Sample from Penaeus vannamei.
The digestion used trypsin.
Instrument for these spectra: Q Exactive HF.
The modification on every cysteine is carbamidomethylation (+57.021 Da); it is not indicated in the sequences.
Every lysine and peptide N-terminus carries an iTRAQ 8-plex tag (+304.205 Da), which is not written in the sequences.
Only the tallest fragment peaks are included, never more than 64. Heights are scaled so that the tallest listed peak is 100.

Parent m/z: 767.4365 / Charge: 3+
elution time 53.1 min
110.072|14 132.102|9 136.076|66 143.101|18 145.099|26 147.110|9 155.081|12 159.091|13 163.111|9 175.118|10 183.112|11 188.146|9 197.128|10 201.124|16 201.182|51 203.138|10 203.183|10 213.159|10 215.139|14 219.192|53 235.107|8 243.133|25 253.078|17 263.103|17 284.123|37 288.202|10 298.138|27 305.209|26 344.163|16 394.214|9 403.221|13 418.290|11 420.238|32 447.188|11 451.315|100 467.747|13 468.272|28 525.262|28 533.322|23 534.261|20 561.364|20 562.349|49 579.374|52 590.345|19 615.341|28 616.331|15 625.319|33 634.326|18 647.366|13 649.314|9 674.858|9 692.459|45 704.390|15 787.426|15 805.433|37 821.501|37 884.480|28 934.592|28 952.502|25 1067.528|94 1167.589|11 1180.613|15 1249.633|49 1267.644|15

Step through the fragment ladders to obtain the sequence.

The neutral mass of the precursor (m/z 767.4365, 3+) is 2299.288 Da.

y series (read from the C-terminus; start 19.018, water plus a proton):
y1 451.315: +432.297 = K(+304.21)
y2 579.374: +128.059 = Q
y3 692.459: +113.085 = L/I
y4 821.501: +129.042 = E
y5 934.592: +113.091 = L/I
Step from the final y ion to the whole peptide (MH+): 1365.70 = a gap (residues unknown)

b ladder (N-terminus first), start = proton (1.007):
b1 420.238: +419.231 = D with the terminal +304.21
b2 533.322: +113.084 = L/I
b3 590.345: +57.023 = G
b4 647.366: +57.021 = G
b5 704.390: +57.024 = G
b6 805.433: +101.043 = T
b7 952.502: +147.069 = F
b8 1067.528: +115.026 = D
b9 1180.613: +113.085 = L/I
b10 1267.644: +87.031 = S

From b 1267.644, y 934.592 and the neutral mass: 99.07 = V

Matched peptide: DLGGGTFDISVLEIQK. Calculated mass: 2299.288 Da. Telling L from I takes more than these masses.

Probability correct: 99%
Peak annotations: 451.315 y(1)+ | 1067.528 b(8)+ | 579.374 y(2)+ | 1249.633 b(10)-H2O+ | 562.349 a(3)+ | 692.459 y(3)+ | 821.501 y(4)+ | 805.433 b(6)+ | 420.238 b(1)+ | 934.592 y(5)+ | 305.209 whole tag | 952.502 b(7)+ | 243.133 int LE | 533.322 b(2)+ | 561.364 y(2)-H2O+ | 590.345 b(3)+ | 263.103 int FD | 201.124 int IS | 1180.613 b(9)+ | 787.426 b(6)-H2O+ | 704.390 b(5)+ | 1267.644 b(10)+ | 215.139 int LE-CO | 647.366 b(4)+ | 183.112 int IS-H2O | 213.159 int VL | 235.107 int FD-CO